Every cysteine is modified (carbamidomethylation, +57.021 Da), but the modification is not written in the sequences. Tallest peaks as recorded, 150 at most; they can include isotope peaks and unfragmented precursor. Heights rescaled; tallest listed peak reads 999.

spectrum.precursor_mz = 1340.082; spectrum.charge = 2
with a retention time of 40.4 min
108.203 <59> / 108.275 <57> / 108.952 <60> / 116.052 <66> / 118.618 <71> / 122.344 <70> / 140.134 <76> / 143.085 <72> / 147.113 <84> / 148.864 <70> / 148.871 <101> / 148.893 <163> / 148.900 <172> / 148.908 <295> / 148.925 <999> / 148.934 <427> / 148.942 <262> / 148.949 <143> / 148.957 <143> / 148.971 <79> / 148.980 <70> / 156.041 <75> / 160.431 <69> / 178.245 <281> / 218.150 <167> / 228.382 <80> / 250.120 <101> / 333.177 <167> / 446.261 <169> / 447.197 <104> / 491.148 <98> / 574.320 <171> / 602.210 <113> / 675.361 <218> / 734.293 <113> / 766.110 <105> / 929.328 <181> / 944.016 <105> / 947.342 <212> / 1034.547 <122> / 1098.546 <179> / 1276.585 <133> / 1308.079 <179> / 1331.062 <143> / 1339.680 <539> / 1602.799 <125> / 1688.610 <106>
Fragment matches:
y1 +K	147.113
y2 +A	218.150
y3 +D	333.177
y4 +L	446.261
y5 +Q	574.320
y6 +T	675.361
y9 +YM(+15.99)I	1098.546
y9-CH4SO	1034.547
parent-CH4SO++	1308.079
Top candidate: VMSELQDM(+15.99)DESHYYM(+15.99)ITQLDAK (0.80) / VM(+15.99)SELQDMDESHYYM(+15.99)ITQLDAK (0.05)
Positional isomers that this scan does not fully resolve.
Neutral mass: 2678.149 Da

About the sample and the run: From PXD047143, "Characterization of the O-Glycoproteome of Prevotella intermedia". The sample analysed here came from Prevotella intermedia ATCC 25611 = DSM 20706. Conditions of this sample: strain: ATCC 25611. The peptides result from digestion with trypsin. The spectra were recorded on Orbitrap Fusion Lumos.